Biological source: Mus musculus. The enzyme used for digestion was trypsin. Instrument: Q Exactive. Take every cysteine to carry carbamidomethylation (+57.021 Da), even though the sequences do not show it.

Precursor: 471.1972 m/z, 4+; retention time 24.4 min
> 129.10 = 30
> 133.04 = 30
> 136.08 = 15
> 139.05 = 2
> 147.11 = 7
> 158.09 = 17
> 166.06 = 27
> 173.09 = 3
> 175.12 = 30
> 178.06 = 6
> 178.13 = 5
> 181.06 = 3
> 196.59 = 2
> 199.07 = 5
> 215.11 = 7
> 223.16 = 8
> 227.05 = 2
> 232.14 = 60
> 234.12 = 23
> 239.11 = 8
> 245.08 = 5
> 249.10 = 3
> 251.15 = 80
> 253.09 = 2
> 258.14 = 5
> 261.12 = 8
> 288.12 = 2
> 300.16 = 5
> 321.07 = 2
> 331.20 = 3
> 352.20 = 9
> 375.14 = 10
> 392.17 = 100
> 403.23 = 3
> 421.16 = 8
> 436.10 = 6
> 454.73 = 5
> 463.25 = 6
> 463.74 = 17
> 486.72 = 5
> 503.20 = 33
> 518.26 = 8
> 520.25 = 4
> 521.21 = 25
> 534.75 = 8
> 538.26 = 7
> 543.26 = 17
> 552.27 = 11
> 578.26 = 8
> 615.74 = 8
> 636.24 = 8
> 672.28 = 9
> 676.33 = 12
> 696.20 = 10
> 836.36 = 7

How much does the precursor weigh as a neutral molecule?
In daltons, 1880.760, from (m/z − 1.00728) × 4.

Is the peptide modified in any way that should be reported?
None.

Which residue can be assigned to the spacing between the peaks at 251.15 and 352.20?
gap=101.05; residue=threonine (T); residue mass=101.05

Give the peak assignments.
175.12 -> y1; 232.14 -> y2; 392.17 -> y3; 196.59 -> y3++; 521.21 -> y4; 636.24 -> y5; 251.15 -> b2; 352.20 -> b3; 538.26 -> b5; 463.74 -> b8++; 158.09 -> y1-NH3; 215.11 -> y2-NH3; 375.14 -> y3-NH3; 503.20 -> y4-H2O; 520.25 -> b5-H2O; 454.73 -> b8-H2O++; 534.75 -> b9-H2O++; 672.28 -> b11-H2O++; 223.16 -> a2; 239.11 -> internal-HT; 245.08 -> internal-DE; 258.14 -> internal-EK; 261.12 -> internal-PY; 288.12 -> internal-TGE; 321.07 -> internal-CC; 421.16 -> internal-PYC; 436.10 -> internal-CCD; 518.26 -> internal-EKPY; 133.04 -> imm(C(cam)); 136.08 -> imm(Y)

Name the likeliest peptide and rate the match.
#1 IHTGEKPYCCDECGR (confidence 99%)

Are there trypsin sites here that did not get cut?
It has none.